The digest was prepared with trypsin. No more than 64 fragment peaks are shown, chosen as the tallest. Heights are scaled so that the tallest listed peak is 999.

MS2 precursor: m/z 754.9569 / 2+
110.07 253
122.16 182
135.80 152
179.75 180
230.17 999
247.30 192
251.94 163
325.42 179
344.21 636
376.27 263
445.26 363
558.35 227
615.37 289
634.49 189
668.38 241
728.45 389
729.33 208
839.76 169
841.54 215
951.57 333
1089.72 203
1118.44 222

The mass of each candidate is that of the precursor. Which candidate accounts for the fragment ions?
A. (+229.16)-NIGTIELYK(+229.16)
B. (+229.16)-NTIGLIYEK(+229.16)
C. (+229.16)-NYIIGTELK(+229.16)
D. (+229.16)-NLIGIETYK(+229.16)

Select B ((+229.16)-NTIGLIYEK(+229.16)).

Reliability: 99%
Assigned peaks: 230.17: whole tag; 344.21: b1; 376.27: y1; 445.26: b2; 558.35: b3; 615.37: b4; 668.38: y3; 728.45: b5; 841.54: b6; 951.57: y6